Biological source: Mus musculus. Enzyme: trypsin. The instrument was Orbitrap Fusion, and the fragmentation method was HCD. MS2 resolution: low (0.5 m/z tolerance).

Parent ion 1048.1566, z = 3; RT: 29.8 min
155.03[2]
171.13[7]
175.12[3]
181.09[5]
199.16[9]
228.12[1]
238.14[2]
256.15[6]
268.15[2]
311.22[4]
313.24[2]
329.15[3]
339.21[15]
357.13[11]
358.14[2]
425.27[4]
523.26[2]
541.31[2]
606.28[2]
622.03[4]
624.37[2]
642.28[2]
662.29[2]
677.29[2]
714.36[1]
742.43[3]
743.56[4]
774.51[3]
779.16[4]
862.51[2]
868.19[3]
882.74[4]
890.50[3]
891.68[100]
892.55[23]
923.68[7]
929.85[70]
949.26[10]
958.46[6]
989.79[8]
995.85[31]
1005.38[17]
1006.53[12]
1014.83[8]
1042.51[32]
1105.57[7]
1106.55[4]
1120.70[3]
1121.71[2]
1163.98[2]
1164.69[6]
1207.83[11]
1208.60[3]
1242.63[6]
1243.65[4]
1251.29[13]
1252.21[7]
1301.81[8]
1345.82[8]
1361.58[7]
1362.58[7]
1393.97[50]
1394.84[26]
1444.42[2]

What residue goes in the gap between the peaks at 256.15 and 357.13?
Gap 100.98: threonine (T), residue mass 101.05.

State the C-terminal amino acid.
R, arginine.

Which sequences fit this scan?
TGPTPSTSSSDLDDPKAGSVHFSESTEHLR (very high)

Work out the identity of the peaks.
{"175.12": "y1", "425.27": "y3", "742.43": "y6", "958.46": "y8", "1105.57": "y9", "1242.63": "y10", "622.03": "y10++", "743.56": "y13++", "779.16": "y14++", "891.68": "y16++", "949.26": "y17++", "1120.70": "y20++", "1163.98": "y21++", "1207.83": "y22++", "1251.29": "y23++", "1301.81": "y24++", "868.19": "y24+++", "1393.97": "y26++", "929.85": "y26+++", "1444.42": "y27++", "995.85": "y28+++", "1014.83": "y29+++", "256.15": "b3", "357.13": "b4", "541.31": "b6", "642.28": "b7", "1361.58": "b14", "238.14": "b3-H2O", "339.21": "b4-H2O", "523.26": "b6-H2O", "329.15": "a4", "1042.51": "p-H2O+++", "358.14": "b4 isotope", "1106.55": "y9 isotope", "1243.65": "y10 isotope", "1362.58": "b14 isotope"}

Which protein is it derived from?
Protein Shroom3 (Shroom3, Q9QXN0), residues 805 to 834.

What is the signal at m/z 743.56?
At m/z 743.56 the ion is y13++, which denotes the last 13 residues (GSVHFSESTEHLR), charge 2+.

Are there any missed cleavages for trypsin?
Missed after K16; count 1.